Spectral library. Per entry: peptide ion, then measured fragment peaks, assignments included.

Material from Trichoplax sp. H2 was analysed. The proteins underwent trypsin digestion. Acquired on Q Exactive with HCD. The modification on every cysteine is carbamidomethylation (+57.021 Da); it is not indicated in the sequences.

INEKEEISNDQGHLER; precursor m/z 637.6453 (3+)
<peaks>
175.118 = 90.2% y1
183.113 = 36.9%
211.107 = 16.8% b2-NH3
226.083 = 13.5% internal NE-H2O
228.134 = 100.0% b2
234.145 = 24.0%
240.134 = 64.1%
242.432 = 14.8%
244.093 = 32.2% internal NE
259.092 = 24.2% internal EE
277.657 = 20.8% y4++
304.161 = 24.9% y2
306.167 = 19.0% y5++
357.173 = 29.2% b3
361.685 = 37.9% y6-NH3++
362.181 = 20.6%
370.193 = 15.6% y6++
372.180 = 18.4% b6++
417.244 = 69.5% y3
427.706 = 19.1% y7++
518.915 = 16.0%
519.240 = 20.7% y9-H2O++
528.243 = 23.4% y9++
554.301 = 26.3% y4
556.265 = 24.4%
594.276 = 20.8%
594.621 = 19.9%
599.952 = 70.9% y15+++
604.944 = 17.9%
611.327 = 84.8% y5
614.308 = 17.5% b5
624.323 = 20.3%
631.967 = 23.1% parent-NH3+++
713.828 = 20.2% y12++
722.356 = 24.3% y6-NH3
739.386 = 64.6% y6
804.400 = 28.0% b14++
854.425 = 20.6% y7
891.421 = 22.6%
1055.486 = 38.2% y9
1179.114 = 18.6%
</peaks>
Match confidence: 99%

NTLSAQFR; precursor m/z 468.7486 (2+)
<peaks>
70.029 = 2.4%
70.066 = 15.5%
71.831 = 1.2%
72.081 = 20.3%
74.061 = 10.5% imm T
84.045 = 12.0% imm Q-NH3
84.081 = 17.3%
84.739 = 1.3%
86.097 = 100.0% imm L/I
86.870 = 1.2%
87.056 = 12.7% a1
88.040 = 9.7%
96.755 = 3.1%
96.760 = 2.0%
97.949 = 1.1%
101.071 = 7.8% imm Q
102.055 = 3.1%
105.066 = 1.5%
110.071 = 6.3%
111.056 = 1.7%
112.087 = 1.3% imm R-NH3
112.546 = 1.2%
115.087 = 2.9%
120.081 = 9.9% imm F
120.831 = 1.6%
126.055 = 2.3%
127.050 = 2.8%
129.066 = 5.6%
129.102 = 20.8%
130.086 = 5.4%
131.082 = 2.6% internal SA-CO
131.118 = 1.9%
133.043 = 2.5%
136.075 = 10.9%
138.361 = 1.3%
138.602 = 1.3%
141.102 = 1.4%
143.081 = 16.9%
143.119 = 1.4%
145.061 = 2.1%
147.112 = 8.9%
153.066 = 1.2%
155.117 = 1.7%
157.133 = 5.6%
158.092 = 2.4% y1-NH3
159.075 = 1.6% internal SA
170.092 = 2.1%
171.076 = 10.7%
173.091 = 2.4%
175.119 = 17.3% y1
187.144 = 11.7% internal TL-CO
188.103 = 20.4% a2
197.128 = 3.2% internal TL-H2O
198.087 = 5.7% b2-H2O
199.070 = 1.4% b2-NH3
201.123 = 7.2% internal LS
214.154 = 1.5%
215.138 = 2.6% internal TL
216.098 = 18.2% b2
225.123 = 2.4%
248.160 = 6.1%
255.743 = 1.5%
261.972 = 2.0%
268.125 = 1.5%
283.175 = 5.8%
284.158 = 1.7%
305.160 = 2.9% y2-NH3
311.172 = 2.2% b3-H2O
322.189 = 4.4% y2
329.184 = 2.8% b3
378.066 = 1.2%
402.724 = 2.5% y7-H2O++
419.200 = 1.4%
436.226 = 1.3%
437.232 = 9.0%
450.243 = 7.0% y3
459.740 = 1.5% parent-H2O++
464.261 = 1.9%
521.284 = 9.8% y4
535.232 = 2.9%
555.121 = 1.4%
572.279 = 2.0%
608.312 = 32.1% y5
648.306 = 1.6%
651.305 = 2.5%
721.394 = 11.8% y6
848.394 = 1.5%
</peaks>
Match confidence: 99%

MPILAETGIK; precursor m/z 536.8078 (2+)
<peaks>
84.045 = 6.6% imm E-H2O
84.081 = 14.3% imm K-NH3
86.097 = 100.0% imm L/I
87.056 = 5.4%
88.040 = 1.6%
96.754 = 2.0%
96.760 = 2.0%
101.071 = 3.8%
102.055 = 4.8% imm E
104.053 = 36.8% imm M
110.071 = 5.0%
116.071 = 3.5%
120.081 = 32.2%
129.066 = 4.6%
129.102 = 15.6% y1-H2O
130.086 = 5.8% y1-NH3
136.075 = 10.9%
143.081 = 1.5%
143.118 = 1.9%
147.112 = 11.1% y1
149.044 = 2.2%
157.133 = 2.1%
159.112 = 4.3%
161.092 = 3.8%
166.087 = 1.5%
171.076 = 5.3%
171.113 = 3.5%
173.128 = 38.5%
175.118 = 11.3%
181.097 = 4.3%
183.113 = 3.7%
183.149 = 26.1%
185.091 = 1.3%
185.129 = 1.9%
185.164 = 2.1%
187.108 = 1.8%
189.087 = 4.2%
197.128 = 1.9%
197.165 = 1.3%
199.072 = 1.3%
199.180 = 12.4%
201.105 = 9.1% a2
201.123 = 19.5%
207.113 = 11.8%
209.141 = 1.6%
211.144 = 13.6%
215.138 = 1.3%
218.149 = 1.6%
221.128 = 2.0%
223.107 = 6.6%
227.175 = 7.8%
228.134 = 1.3%
229.099 = 4.7% b2
231.112 = 1.9%
235.108 = 15.1%
242.149 = 5.2%
244.164 = 1.4%
249.122 = 8.3%
251.101 = 1.3%
260.196 = 2.1% y2
261.158 = 1.6%
270.143 = 8.8%
281.050 = 3.8%
282.050 = 1.4%
284.160 = 6.1%
288.155 = 5.1%
291.134 = 1.4%
299.061 = 8.6%
300.061 = 1.8%
317.217 = 1.5% y3
318.145 = 8.0%
324.175 = 1.3% b3-H2O
324.226 = 1.6% internal PIL
326.171 = 1.7%
336.154 = 9.8%
342.184 = 10.0% b3
352.130 = 1.5%
353.180 = 2.3%
359.031 = 1.5%
371.192 = 4.1%
387.167 = 6.5%
405.176 = 3.9%
415.034 = 2.2%
418.263 = 6.5% y4
471.284 = 7.7% y9++
472.244 = 1.5%
473.238 = 1.5%
500.249 = 2.2%
518.262 = 2.2%
547.299 = 1.9% y5
585.328 = 1.5%
616.340 = 3.8%
618.346 = 11.2% y6
619.301 = 4.3%
632.363 = 1.3%
731.428 = 25.3% y7
732.422 = 4.6%
844.518 = 7.4% y8
845.478 = 4.9%
941.566 = 6.9% y9
</peaks>
Match confidence: 99%

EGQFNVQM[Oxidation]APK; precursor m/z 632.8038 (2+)
<peaks>
91.624 = 5.7%
94.206 = 5.8%
96.754 = 30.9%
96.761 = 10.0%
100.161 = 5.7%
101.071 = 100.0% imm Q
102.055 = 27.1% a1
110.072 = 14.9%
115.087 = 6.4%
118.842 = 5.5%
120.081 = 67.5% imm F
126.055 = 10.0%
127.973 = 6.3%
129.066 = 11.2%
129.102 = 75.8% y1-H2O
130.086 = 8.7% y1-NH3
136.075 = 59.7%
138.055 = 24.7%
147.112 = 50.7% y1
169.060 = 13.6% b2-H2O
171.149 = 29.1%
175.119 = 50.1%
184.537 = 5.2%
186.087 = 25.8%
187.144 = 40.0%
189.087 = 12.6%
191.083 = 6.5%
191.117 = 9.6%
199.144 = 6.9%
199.180 = 7.7%
204.087 = 13.3%
207.112 = 10.0%
215.139 = 11.0%
219.112 = 5.8%
244.165 = 53.9% y2
248.160 = 8.6%
249.517 = 6.1%
251.103 = 8.6%
269.122 = 6.7%
284.919 = 7.4%
297.119 = 91.1% b3-H2O
315.130 = 12.6% b3
315.202 = 33.1% y3
387.271 = 13.8%
399.165 = 10.3%
407.155 = 23.5%
444.186 = 7.6% b4-H2O
481.234 = 25.2%
484.289 = 7.0%
484.781 = 8.9%
509.265 = 7.1%
550.802 = 10.8%
559.211 = 6.7% b5-NH3
590.293 = 33.4% y5
616.336 = 14.8%
679.320 = 6.2%
689.362 = 14.6% y6
739.403 = 10.2% y7-CH4SO
744.432 = 33.0%
803.401 = 40.2% y7
832.767 = 7.9%
857.514 = 27.8%
886.477 = 7.5% y8-CH4SO
950.466 = 22.5% y8
</peaks>
Match confidence: 99%